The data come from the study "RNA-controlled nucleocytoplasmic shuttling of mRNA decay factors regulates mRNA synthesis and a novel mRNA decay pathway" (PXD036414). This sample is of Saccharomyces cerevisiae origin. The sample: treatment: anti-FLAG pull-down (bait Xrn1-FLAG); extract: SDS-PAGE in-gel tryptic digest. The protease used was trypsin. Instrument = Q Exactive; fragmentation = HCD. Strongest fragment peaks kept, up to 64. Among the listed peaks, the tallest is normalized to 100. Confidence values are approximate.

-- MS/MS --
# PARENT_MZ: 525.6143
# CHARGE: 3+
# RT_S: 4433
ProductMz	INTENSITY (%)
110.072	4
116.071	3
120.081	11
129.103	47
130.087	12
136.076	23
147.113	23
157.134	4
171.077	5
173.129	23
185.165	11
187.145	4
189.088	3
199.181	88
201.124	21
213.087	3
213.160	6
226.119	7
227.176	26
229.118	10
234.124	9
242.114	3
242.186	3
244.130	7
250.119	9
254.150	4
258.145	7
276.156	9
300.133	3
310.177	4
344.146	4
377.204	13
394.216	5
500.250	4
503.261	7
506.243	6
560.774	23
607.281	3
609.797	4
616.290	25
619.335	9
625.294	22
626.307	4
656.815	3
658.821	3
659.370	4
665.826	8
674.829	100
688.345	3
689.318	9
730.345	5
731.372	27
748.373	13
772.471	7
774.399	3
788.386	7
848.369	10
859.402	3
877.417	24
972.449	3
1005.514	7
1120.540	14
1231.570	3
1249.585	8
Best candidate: IIVEDKEELETEK (90%)
Modifications: none
Monoisotopic mass: 1573.8087 Da
Matched intensity: 74%
Backbone bonds with an ion: 12 of 12
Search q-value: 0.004
Protein's organism: Saccharomyces cerevisiae
Observed mass: 1573.821 Da
Ions assigned: y11^2 (674.829), a2 (199.181), y1-H2O (129.103), y12^2 (731.372), b2 (227.176), y10-H2O^2 (616.290), y7 (877.417), y1 (147.113), y9^2 (560.774), y10^2 (625.294), int(VE-CO) (201.124), y9 (1120.540), y3 (377.204), y6 (748.373), y1-NH3 (130.087), int(IV-CO) (185.165), int(VE) (229.118), y5 (619.335), y2 (276.156), y10 (1249.585), y11-H2O^2 (665.826), y8^2 (503.261), y2-H2O (258.145), int(DK) (244.130), y8 (1005.514), y4 (506.243), int(IV) (213.160), int(VED) (344.146), y10-H2O (1231.570), y7-H2O (859.402)